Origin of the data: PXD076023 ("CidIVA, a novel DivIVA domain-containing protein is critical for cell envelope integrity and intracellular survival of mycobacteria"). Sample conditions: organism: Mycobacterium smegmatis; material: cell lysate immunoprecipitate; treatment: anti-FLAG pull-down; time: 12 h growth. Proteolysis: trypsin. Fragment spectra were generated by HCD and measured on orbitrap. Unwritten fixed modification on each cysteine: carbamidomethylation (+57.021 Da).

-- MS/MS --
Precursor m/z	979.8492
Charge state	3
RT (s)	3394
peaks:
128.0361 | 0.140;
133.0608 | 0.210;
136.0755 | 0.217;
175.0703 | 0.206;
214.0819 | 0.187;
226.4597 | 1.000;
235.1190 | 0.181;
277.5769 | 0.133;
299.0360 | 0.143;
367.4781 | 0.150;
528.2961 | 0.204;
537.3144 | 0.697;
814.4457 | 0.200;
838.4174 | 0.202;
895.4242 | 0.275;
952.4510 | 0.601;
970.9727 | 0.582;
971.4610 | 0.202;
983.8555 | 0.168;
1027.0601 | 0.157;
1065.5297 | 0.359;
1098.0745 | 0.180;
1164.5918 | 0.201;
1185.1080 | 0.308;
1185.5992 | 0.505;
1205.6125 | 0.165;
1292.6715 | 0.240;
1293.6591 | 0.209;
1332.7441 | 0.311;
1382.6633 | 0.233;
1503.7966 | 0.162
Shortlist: {"TATGEGIFTALQAIATVGAVIGGGDEPPPAR": "tentative, 60%"}
Precursor neutral mass: 2936.526 Da
Marked peaks:
y5: 537.3144
y8: 838.4174
y9: 895.4242
y10: 952.4510
y11: 1065.5297
y12: 1164.5918
y14: 1292.6715